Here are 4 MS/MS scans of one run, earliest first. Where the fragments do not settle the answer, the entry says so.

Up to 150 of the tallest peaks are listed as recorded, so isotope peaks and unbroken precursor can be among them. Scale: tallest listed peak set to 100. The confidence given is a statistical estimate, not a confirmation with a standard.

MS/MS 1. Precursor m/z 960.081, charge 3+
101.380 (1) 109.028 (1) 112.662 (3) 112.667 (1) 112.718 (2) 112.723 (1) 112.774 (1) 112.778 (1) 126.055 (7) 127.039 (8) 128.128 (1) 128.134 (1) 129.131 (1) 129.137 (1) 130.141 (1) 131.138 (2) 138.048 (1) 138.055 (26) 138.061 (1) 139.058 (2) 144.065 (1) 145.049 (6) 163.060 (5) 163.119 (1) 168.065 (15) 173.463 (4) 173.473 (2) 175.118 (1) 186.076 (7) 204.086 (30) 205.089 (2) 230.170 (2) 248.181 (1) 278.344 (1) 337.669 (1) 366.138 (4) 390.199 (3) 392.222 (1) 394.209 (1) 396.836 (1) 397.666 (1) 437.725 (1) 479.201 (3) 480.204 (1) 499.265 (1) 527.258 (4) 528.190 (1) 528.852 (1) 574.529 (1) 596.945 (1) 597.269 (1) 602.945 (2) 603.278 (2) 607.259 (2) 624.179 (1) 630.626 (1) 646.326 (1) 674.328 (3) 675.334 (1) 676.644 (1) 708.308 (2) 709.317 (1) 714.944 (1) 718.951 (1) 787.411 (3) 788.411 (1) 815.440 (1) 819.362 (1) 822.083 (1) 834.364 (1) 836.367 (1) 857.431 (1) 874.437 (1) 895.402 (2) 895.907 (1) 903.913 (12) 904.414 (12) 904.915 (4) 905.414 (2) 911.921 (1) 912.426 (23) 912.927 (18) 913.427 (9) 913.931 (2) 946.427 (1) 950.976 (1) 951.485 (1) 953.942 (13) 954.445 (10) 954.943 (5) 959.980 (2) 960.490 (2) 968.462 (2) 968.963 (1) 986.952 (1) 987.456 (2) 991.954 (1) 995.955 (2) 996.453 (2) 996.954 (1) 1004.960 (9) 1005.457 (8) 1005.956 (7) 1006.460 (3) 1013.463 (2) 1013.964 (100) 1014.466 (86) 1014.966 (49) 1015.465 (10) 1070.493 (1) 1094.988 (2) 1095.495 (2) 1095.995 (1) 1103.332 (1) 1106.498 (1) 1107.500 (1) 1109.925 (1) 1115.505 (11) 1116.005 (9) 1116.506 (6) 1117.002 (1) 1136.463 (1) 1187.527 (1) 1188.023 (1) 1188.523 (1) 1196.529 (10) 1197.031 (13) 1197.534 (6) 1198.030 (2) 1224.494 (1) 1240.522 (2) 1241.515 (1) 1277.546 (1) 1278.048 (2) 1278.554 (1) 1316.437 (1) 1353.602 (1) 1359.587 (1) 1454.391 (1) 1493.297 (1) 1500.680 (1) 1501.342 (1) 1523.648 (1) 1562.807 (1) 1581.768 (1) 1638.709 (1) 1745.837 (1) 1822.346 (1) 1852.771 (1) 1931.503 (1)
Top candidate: [TMT6plex]-C[Carbamidomethyl]HFLSN[Glycan:HexNAc2Hex4]QTQGSC[Carbamidomethyl]R (90%)
Calculated monoisotopic mass: 2877.2106 Da; Observed mass: 2877.221 Da; Stretches of unproven order: N6-Q7, G10-R13
Fragment matches: 128.13 tag reporter; 128.13 tag reporter; 129.13 tag reporter; 129.14 tag reporter; 130.14 tag reporter; 131.14 tag reporter; 138.06 ox HexNAc fragment; 139.06 ox HexNAc fragment 13C; 144.07 ox HexNAc fragment; 168.07 ox HexNAc-2H2O; 186.08 ox HexNAc-H2O; 204.09 ox HexNAc; 205.09 ox HexNAc 13C; 230.17 whole tag; 366.14 ox HexHexNAc; 390.20 b1; 394.21 b4++; 479.20 y4; 480.20 y4 13C; 527.26 b2; 607.26 y5; 674.33 b3; 675.33 b3 13C; 708.31 y6; 709.32 y6 13C; 787.41 b4; 788.41 b4 13C; 874.44 b5; 912.43 Y0++; 912.93 Y0++ 13C; 913.43 Y0++ 13C2; 913.93 Y0++ 13C3; 1013.96 Y1++; 1014.47 Y1++ 13C; 1014.97 Y1++ 13C2; 1015.47 Y1++ 13C3; 1115.51 Y2++; 1116.01 Y2++ 13C; 1116.51 Y2++ 13C2; 1117.00 Y2++ 13C3; 1196.53 Y3++; 1197.03 Y3++ 13C; 1197.53 Y3++ 13C2; 1198.03 Y3++ 13C3; 1277.55 Y4++; 1278.05 Y4++ 13C; 1278.55 Y4++ 13C2

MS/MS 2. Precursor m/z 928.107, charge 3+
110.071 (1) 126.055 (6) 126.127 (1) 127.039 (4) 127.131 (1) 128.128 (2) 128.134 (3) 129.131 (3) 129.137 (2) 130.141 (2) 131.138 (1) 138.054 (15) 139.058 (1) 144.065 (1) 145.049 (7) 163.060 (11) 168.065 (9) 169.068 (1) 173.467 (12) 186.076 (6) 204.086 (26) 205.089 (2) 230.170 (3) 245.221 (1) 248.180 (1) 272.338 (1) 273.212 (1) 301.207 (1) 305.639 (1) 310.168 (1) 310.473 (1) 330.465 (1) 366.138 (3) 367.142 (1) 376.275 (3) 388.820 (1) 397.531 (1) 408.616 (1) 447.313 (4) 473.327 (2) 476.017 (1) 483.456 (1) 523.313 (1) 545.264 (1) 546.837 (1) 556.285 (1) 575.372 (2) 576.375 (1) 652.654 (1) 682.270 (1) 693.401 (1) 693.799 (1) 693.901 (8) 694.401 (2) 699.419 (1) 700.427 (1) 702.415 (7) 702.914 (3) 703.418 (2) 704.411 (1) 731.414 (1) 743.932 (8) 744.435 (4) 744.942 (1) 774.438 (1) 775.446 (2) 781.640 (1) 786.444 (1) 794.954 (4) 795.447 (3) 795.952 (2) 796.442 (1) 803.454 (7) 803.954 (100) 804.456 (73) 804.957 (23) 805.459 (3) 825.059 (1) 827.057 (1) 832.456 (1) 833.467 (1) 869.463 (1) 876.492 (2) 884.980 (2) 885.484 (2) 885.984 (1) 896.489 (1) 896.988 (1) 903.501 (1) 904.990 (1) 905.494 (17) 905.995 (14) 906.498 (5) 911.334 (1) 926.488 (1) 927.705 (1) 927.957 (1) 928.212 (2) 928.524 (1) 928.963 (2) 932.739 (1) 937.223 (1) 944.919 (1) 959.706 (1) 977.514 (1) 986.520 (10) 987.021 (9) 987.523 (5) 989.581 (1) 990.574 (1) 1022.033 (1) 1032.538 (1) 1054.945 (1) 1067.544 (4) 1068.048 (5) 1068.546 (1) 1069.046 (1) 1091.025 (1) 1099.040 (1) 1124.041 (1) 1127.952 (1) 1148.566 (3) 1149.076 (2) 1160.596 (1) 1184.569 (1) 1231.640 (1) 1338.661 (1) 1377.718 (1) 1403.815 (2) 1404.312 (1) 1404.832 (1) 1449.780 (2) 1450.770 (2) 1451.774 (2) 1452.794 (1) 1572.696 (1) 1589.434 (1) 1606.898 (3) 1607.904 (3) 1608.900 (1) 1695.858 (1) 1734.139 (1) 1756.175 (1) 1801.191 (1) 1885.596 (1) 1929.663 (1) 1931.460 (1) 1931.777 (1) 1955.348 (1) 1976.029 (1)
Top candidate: [TMT6plex]-AN[Glycan:HexNAc2Hex6]LTAEQAK[TMT6plex] (90%)
Calculated monoisotopic mass: 2781.2943 Da; Observed mass: 2781.299 Da; Stretches of unproven order: none
Fragment matches: 126.13 tag reporter; 127.13 tag reporter; 128.13 tag reporter; 128.13 tag reporter; 129.13 tag reporter; 129.14 tag reporter; 130.14 tag reporter; 131.14 tag reporter; 138.05 ox HexNAc fragment; 139.06 ox HexNAc fragment 13C; 144.07 ox HexNAc fragment; 168.07 ox HexNAc-2H2O; 169.07 ox HexNAc-2H2O 13C; 186.08 ox HexNAc-H2O; 204.09 ox HexNAc; 205.09 ox HexNAc 13C; 230.17 whole tag; 301.21 b1; 366.14 ox HexHexNAc; 367.14 ox HexHexNAc 13C; 376.28 y1; 447.31 y2; 575.37 y3; 576.38 y3 13C; 702.42 Y0++; 702.91 Y0++ 13C; 703.42 Y0++ 13C2; 704.41 y4; 775.45 y5; 803.95 Y1++; 804.46 Y1++ 13C; 804.96 Y1++ 13C2; 805.46 Y1++ 13C3; 876.49 y6; 905.49 Y2++; 906.00 Y2++ 13C; 906.50 Y2++ 13C2; 986.52 Y3++; 987.02 Y3++ 13C; 987.52 Y3++ 13C2; 989.58 y7; 1067.54 Y4++; 1068.05 Y4++ 13C; 1068.55 Y4++ 13C2; 1069.05 Y4++ 13C3; 1148.57 Y5++; 1149.08 Y5++ 13C; 1403.82 Y0; 1606.90 Y1; 1607.90 Y1 13C; 1608.90 Y1 13C2

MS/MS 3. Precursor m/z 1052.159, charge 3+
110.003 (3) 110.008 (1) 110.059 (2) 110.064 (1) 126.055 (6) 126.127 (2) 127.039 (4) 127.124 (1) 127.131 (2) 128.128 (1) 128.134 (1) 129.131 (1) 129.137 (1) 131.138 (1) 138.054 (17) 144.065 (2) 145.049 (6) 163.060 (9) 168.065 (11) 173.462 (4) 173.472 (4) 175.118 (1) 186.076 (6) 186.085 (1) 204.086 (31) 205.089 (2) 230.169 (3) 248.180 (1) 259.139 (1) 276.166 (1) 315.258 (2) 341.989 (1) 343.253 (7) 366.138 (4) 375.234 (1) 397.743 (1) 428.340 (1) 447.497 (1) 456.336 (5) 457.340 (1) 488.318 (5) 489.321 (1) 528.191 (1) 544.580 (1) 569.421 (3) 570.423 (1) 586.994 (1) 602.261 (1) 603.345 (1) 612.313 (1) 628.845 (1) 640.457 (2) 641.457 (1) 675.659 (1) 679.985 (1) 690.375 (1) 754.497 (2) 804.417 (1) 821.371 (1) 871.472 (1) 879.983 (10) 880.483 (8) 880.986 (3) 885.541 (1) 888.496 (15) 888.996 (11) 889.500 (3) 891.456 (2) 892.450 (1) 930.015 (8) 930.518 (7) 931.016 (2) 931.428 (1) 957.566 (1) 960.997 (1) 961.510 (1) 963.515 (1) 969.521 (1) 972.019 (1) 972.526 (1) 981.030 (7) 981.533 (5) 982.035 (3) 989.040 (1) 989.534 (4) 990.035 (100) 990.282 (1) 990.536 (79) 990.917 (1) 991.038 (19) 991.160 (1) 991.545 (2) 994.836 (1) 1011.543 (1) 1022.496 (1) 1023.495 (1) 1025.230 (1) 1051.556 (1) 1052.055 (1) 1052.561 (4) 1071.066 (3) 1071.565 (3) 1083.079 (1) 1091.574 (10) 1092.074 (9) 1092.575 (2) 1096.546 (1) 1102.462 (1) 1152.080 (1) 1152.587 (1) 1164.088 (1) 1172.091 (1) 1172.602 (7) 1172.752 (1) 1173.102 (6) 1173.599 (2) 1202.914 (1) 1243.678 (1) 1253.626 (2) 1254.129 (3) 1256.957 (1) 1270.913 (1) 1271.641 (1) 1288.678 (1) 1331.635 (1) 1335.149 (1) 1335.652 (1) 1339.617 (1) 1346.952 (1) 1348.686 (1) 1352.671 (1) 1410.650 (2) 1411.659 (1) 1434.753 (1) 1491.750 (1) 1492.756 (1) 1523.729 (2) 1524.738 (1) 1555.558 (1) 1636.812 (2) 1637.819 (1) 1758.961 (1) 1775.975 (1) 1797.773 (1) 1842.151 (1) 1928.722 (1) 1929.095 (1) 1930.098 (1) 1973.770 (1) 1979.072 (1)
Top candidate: [TMT6plex]-IIIAN[Glycan:HexNAc2Hex6]MSNSDLVTR (90%)
Calculated monoisotopic mass: 3153.4571 Da; Observed mass: 3153.455 Da; Stretches of unproven order: S7-D10
Fragment matches: 126.13 tag reporter; 127.12 tag reporter; 127.13 tag reporter; 128.13 tag reporter; 128.13 tag reporter; 129.13 tag reporter; 129.14 tag reporter; 131.14 tag reporter; 138.05 ox HexNAc fragment; 144.07 ox HexNAc fragment; 168.07 ox HexNAc-2H2O; 175.12 y1; 186.08 ox HexNAc-H2O; 186.09 int. AN; 204.09 ox HexNAc; 205.09 ox HexNAc 13C; 230.17 whole tag; 276.17 y2; 315.26 a1; 343.25 b1; 366.14 ox HexHexNAc; 375.23 y3; 456.34 b2; 457.34 b2 13C; 488.32 y4; 489.32 y4 13C; 569.42 b3; 570.42 b3 13C; 640.46 b4; 641.46 b4 13C; 754.50 b5; 888.50 Y0++; 889.00 Y0++ 13C; 889.50 Y0++ 13C2; 891.46 y8; 990.04 Y1++; 990.54 Y1++ 13C; 991.04 Y1++ 13C2; 991.55 Y1++ 13C3; 1022.50 y9; 1023.50 y9 13C; 1091.57 Y2++; 1092.07 Y2++ 13C; 1092.58 Y2++ 13C2; 1172.60 Y3++; 1173.10 Y3++ 13C; 1173.60 Y3++ 13C2; 1253.63 Y4++; 1254.13 Y4++ 13C; 1775.98 Y0

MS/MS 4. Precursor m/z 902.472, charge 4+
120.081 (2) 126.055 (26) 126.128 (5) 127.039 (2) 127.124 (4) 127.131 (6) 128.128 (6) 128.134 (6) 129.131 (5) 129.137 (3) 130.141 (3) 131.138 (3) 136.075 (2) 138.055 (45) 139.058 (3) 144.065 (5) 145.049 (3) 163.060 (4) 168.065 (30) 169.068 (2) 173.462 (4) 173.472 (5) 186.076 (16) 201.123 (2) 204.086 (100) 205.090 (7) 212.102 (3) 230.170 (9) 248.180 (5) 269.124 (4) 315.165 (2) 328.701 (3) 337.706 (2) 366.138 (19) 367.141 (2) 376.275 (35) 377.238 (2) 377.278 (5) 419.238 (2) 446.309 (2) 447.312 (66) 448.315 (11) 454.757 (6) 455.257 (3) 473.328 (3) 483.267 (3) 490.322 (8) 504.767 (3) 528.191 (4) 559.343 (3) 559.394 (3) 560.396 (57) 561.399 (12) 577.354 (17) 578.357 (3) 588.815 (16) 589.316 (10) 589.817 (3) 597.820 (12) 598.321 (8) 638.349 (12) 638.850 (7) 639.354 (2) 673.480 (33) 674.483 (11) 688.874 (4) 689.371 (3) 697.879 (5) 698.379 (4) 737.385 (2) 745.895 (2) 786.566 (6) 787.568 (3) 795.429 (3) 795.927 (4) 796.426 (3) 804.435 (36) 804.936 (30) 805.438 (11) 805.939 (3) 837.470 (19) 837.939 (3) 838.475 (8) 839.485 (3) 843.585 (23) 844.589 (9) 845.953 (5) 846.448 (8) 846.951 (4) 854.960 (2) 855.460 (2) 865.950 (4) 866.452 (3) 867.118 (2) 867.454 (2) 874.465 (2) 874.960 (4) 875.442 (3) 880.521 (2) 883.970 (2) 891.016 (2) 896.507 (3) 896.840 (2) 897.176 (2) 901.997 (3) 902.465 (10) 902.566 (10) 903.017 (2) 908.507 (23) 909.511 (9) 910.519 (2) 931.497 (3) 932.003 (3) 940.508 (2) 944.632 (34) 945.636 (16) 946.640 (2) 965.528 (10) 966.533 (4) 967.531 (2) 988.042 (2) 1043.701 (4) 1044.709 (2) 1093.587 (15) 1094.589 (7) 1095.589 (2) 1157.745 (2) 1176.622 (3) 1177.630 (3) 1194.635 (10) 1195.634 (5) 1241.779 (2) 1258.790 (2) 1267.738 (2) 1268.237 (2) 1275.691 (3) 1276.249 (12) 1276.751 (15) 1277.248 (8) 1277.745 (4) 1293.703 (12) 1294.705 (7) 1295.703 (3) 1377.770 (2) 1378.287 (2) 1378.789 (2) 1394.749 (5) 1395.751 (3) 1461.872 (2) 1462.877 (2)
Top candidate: no confident match
Observed mass: 3605.859 Da

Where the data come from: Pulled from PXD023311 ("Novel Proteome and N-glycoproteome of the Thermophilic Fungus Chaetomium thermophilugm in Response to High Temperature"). The sample was sourced from Thermochaetoides thermophila. The proteins underwent trypsin digestion. Instrument used: Q Exactive Plus. Fragmentation used: HCD.